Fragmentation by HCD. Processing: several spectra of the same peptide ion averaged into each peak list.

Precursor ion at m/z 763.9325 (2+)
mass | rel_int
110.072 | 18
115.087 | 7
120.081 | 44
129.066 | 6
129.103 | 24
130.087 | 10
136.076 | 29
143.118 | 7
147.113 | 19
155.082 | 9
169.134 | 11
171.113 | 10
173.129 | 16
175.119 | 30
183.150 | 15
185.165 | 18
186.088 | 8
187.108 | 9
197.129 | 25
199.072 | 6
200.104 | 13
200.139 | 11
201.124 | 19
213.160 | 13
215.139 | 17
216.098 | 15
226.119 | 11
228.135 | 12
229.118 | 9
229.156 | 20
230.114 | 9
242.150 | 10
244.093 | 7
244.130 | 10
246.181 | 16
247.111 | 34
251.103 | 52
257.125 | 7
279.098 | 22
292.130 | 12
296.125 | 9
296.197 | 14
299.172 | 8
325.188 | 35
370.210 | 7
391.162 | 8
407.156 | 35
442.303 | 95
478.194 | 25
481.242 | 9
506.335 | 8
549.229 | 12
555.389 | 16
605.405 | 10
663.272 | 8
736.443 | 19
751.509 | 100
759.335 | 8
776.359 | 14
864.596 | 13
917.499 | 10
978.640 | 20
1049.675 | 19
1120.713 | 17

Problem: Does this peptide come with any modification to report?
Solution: No, none to report.

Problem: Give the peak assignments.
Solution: 129.10 -> y1-H2O; 130.09 -> y1-NH3; 136.08 -> immonium Y; 147.11 -> y1; 169.13 -> int. PV-CO; 185.17 -> int. VL-CO; 186.09 -> int. AN; 197.13 -> int. PV; 200.10 -> int. QA; 200.14 -> int. NI-CO; 213.16 -> int. VL; 228.14 -> int. NI; 229.16 -> y2-NH3; 246.18 -> y2; 251.10 -> a2; 257.13 -> int. AAN; 279.10 -> b2; 292.13 -> int. YQ; 296.20 -> int. PVV; 299.17 -> int. ANI; 325.19 -> int. NIP; 370.21 -> int. AANI; 407.16 -> b3; 442.30 -> y4; 478.19 -> b4; 506.34 -> int. PVLPV; 549.23 -> b5; 555.39 -> y5; 605.41 -> int. PVLPVV; 663.27 -> b6; 751.51 -> y7; 759.34 -> b7-NH3; 776.36 -> b7; 864.60 -> y8; 978.64 -> y9; 1049.68 -> y10; 1120.71 -> y11

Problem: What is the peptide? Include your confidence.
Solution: DYQAANIPVLPVVK, almost certain

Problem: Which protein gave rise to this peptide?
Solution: Protoheme IX farnesyltransferase (cyoE, P0AEA5), residues 187 to 200.

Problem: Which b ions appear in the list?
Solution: b2, b3, b4, b5, b6 and b7.

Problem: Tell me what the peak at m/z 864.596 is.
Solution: Peak at m/z 864.596, assigned y8: the last 8 residues (IPVLPVVK), charge 1+.